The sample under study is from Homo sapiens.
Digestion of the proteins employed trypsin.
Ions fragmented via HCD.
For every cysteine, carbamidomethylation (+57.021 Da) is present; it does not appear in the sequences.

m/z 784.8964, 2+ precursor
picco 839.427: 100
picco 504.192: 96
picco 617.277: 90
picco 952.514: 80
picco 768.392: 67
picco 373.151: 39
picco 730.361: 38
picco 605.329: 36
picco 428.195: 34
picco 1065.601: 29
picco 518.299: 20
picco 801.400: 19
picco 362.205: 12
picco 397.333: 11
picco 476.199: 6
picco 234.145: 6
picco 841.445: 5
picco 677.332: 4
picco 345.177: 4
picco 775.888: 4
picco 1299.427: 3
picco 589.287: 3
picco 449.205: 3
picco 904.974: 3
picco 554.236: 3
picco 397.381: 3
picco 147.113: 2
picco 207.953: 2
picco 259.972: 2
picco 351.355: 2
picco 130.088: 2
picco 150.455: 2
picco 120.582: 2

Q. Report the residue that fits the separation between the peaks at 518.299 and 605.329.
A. It works out to 87.030, which fits serine (S) (residue mass 87.032).

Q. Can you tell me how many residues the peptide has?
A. Length: 15 residues.

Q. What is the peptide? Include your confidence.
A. (pyro)-QFGGMLLAYSGVQSK
Estimated confidence: 0.99
Alternatives: none

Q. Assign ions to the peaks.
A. 839.427 [y8+], 504.192 [b5+], 617.277 [b6+], 952.514 [y9+], 768.392 [y7+], 373.151 [b4+], 730.361 [b7+], 605.329 [y6+], 1065.601 [y10+], 518.299 [y5+], 801.400 [b8+], 362.205 [y3+], 476.199 [a5+], 234.145 [y2+], 345.177 [y3-NH3+], 775.888 [precursor-H2O++], 147.113 [y1+], 130.088 [y1-NH3+]

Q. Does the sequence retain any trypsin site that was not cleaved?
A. Missed cleavages: none.